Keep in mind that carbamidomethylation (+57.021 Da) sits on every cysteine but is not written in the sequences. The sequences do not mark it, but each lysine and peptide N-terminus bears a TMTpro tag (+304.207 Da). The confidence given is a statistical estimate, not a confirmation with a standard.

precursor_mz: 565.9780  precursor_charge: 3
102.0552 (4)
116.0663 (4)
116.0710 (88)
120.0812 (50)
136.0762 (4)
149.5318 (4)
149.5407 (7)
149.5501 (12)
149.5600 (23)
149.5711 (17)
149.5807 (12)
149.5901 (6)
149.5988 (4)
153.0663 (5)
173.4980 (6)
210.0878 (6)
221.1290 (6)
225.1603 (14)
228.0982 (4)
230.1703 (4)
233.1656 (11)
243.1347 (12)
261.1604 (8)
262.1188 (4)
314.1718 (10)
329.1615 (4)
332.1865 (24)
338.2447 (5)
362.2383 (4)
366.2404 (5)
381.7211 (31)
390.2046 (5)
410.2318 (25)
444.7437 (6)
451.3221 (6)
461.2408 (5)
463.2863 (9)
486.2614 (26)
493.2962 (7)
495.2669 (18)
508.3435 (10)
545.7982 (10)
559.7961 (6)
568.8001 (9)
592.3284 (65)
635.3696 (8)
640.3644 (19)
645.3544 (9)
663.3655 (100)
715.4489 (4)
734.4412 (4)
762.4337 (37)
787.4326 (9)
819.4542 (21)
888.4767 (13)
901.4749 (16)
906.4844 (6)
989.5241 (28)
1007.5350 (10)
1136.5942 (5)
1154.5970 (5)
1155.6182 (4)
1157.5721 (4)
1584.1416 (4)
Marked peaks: {"y1 +P": 116.0710, "b1 +G": 362.2383, "b2 +T": 463.2863, "b3 +E": 592.3284, "b4 +A": 663.3655, "b5 +V": 762.4337, "b6 +G": 819.4542, "b7 +S": 906.4844, "b8 +T": 1007.5350, "b9 +F": 1154.5970, "b4-H2O": 645.3544, "b7-H2O": 888.4767, "b8-H2O": 989.5241, "b9-H2O": 1136.5942, "a4": 635.3696, "a5": 734.4412, "internal FL-CO": 233.1656, "internal LE": 243.1347, "internal FL": 261.1604, "internal LEA": 314.1718, "internal FLE": 390.2046, "internal FLEA": 461.2408, "immonium E": 102.0552, "immonium F": 120.0812}
Suggested sequence: GTEAVGSTFLEAIP
Certainty: confident
Modified residues: only the fixed ones
Molecular formula: C70[13C]7H123N15[15N]2O25
Mass error: +4.1 ppm
Bond coverage: 10 of 13
Specificity: one end was not made by the enzyme

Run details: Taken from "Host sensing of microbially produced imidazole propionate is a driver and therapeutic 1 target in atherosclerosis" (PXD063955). Sample: Mus musculus. The digest was prepared with trypsin. For these measurements the instrument was Orbitrap Fusion and fragmentation was done by HCD.